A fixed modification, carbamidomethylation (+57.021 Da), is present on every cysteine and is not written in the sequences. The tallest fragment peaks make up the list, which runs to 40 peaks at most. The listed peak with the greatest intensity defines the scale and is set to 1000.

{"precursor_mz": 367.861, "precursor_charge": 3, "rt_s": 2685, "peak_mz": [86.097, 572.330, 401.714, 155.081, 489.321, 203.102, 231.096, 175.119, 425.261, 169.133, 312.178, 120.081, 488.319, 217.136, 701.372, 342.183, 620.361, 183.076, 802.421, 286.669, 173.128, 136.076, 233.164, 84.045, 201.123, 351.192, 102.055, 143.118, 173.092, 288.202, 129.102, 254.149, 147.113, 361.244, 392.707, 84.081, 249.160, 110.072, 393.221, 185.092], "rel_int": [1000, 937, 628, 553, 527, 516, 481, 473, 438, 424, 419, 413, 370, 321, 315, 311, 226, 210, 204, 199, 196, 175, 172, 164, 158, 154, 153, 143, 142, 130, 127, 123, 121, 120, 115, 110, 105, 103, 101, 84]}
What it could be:
  EAVTEFLHR (99%)
Elemental formula: C49H76N14O15 | Intensity explained: 66% | Cleavages seen: 6 of 8
Fragment annotation: 84.045 is imm. E-H2O, 86.097 is imm. L/I, 102.055 is a1, 110.072 is imm. H, 120.081 is imm. F, 173.092 is a2, 173.128 is int. VT-CO, 175.119 is y1, 183.076 is b2-H2O, 201.123 is int. VT, 203.102 is int. TE-CO, 231.096 is int. TE, 286.669 is y4^2+, 312.178 is y2, 342.183 is y5-H2O^2+, 351.192 is y5^2+, 392.707 is y6-H2O^2+, 401.714 is y6^2+, 425.261 is y3, 572.330 is y4, 701.372 is y5, 802.421 is y6

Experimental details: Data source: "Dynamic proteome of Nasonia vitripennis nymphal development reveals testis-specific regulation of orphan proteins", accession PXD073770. Material from Nasonia vitripennis was analysed. Proteolytic enzyme: trypsin. Source instrument: Q Exactive HF.